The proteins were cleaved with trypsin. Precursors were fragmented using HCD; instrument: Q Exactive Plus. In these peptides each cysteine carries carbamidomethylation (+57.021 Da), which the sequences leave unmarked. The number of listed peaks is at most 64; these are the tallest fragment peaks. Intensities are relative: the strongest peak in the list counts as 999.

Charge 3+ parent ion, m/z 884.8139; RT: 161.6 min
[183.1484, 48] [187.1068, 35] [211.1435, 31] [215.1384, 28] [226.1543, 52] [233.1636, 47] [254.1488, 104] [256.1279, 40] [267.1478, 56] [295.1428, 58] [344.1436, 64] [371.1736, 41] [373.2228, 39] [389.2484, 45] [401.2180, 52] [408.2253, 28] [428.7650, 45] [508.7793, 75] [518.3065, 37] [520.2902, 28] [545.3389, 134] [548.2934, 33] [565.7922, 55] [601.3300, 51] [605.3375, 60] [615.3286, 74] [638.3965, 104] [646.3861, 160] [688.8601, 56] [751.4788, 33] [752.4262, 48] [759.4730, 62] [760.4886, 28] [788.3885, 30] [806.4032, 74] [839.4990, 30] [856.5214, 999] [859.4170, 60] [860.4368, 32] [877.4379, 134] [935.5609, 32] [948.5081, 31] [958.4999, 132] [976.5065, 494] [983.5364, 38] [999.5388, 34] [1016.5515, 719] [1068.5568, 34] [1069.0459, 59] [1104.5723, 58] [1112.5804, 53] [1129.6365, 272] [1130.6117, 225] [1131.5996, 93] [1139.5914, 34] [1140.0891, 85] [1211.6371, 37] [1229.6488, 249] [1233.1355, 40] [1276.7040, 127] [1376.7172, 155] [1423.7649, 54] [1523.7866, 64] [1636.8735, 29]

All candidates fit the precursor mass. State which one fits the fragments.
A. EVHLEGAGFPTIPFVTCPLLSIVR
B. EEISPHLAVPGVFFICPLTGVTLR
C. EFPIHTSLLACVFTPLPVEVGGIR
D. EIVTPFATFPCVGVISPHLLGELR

Pick B, EEISPHLAVPGVFFICPLTGVTLR. How many b and y ions match? 0 for A, 21 for B, 0 for C and 1 for D.

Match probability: 99%
Fragment annotation: 183.1484 PL-CO internal, 211.1435 PL internal, 215.1384 LT internal, 254.1488 VPG internal, 267.1478 FF-CO internal, 295.1428 FF internal, 371.1736 ICP internal, 389.2484 y3, 401.2180 PGVF internal, 408.2253 FFI internal, 428.7650 y8^2+, 508.7793 y9^2+, 518.3065 PHLAV internal, 545.3389 y5, 565.7922 b11^2+, 615.3286 b12^2+, 646.3861 y6, 688.8601 b13^2+, 759.4730 y7, 788.3885 b7-H2O, 806.4032 b7, 839.4990 y8-NH3, 856.5214 y8, 877.4379 b8, 948.5081 a9, 958.4999 b9-H2O, 976.5065 b9, 1016.5515 y9, 1129.6365 y10, 1211.6371 b12-H2O, 1229.6488 b12, 1276.7040 y11, 1376.7172 b13, 1423.7649 y12, 1523.7866 b14, 1636.8735 b15